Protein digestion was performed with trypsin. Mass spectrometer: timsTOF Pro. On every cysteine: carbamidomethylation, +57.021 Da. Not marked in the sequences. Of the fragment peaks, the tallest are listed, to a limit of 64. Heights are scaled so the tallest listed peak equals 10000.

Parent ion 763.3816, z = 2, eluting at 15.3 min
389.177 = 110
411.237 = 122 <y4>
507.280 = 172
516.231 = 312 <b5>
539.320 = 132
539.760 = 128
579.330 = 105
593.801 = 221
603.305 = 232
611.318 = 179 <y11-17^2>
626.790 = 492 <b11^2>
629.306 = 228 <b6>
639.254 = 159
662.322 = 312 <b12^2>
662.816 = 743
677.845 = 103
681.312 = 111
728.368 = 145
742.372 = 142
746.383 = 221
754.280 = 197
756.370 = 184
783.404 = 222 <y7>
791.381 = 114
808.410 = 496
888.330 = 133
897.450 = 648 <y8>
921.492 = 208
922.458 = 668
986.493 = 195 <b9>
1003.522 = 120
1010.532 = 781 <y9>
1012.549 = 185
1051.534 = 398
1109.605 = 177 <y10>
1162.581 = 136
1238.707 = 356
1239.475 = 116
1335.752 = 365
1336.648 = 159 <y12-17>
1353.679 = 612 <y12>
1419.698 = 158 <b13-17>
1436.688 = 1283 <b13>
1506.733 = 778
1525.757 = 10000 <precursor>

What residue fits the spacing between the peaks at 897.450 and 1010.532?
The match is leucine or isoleucine (L/I): gap 113.082, residue mass 113.084.

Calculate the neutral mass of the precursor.
1524.749 Da, where the mass equals 2 times (m/z − 1.00728).

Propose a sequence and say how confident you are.
TADEVINDKEHALA
How sure: 0.99

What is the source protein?
mitochondrial processing peptidase (L915_07832, W2GXQ1), residues 430 to 443; it is shared, with other genes numbering 1.

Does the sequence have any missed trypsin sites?
The count is 1, after K9.

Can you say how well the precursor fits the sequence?
The m/z calculates to 763.3783, so the error is +4.4 ppm.